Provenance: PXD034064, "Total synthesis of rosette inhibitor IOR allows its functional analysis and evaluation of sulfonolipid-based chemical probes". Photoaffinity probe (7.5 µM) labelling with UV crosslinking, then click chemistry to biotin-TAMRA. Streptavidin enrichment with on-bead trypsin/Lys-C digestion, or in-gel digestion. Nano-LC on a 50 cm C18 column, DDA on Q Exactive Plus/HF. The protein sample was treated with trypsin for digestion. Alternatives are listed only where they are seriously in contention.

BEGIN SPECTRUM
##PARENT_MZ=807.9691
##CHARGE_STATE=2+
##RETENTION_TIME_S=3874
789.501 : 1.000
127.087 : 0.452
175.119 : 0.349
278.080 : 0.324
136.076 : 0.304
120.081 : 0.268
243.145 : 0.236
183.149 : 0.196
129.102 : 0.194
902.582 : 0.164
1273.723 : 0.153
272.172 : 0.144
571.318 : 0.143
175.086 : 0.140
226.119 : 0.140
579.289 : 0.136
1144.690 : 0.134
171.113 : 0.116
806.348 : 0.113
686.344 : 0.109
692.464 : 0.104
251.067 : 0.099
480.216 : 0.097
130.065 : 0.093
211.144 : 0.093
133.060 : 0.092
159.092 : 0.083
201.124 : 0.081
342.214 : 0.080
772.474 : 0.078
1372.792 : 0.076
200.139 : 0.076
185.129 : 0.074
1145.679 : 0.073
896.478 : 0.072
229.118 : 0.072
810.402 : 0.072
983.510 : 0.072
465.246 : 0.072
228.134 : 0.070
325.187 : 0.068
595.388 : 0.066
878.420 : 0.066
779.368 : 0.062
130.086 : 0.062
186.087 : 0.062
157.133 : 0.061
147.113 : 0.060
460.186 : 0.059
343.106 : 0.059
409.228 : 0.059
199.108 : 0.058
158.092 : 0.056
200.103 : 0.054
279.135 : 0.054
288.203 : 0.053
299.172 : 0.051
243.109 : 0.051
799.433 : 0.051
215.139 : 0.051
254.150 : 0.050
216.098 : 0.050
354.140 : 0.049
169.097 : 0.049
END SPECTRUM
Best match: AK(carb)VEGGQLPPPPLLR
Confidence: moderate
Other candidates: (carb)-AKVEGGQLPPPPLLR (very low)
Protein: mRNA guanylyltransferase (PTSG_08790, F2UKP9) | Protein's organism: Salpingoeca rosetta | Observed mass: 1613.924 Da
Assignments (first sequence): 158.092 (y1-NH3+), 175.119 (y1+), 226.119 (b2-NH3+), 243.109 (int. GGQ), 243.145 (b2+), 288.203 (y2+), 299.172 (int. GQL), 325.187 (b3-NH3+), 342.214 (b3+), 595.388 (y5+), 772.474 (y7-NH3+), 789.501 (y7+), 902.582 (y8+), 1144.690 (y11+), 1273.723 (y12+), 1372.792 (y13+)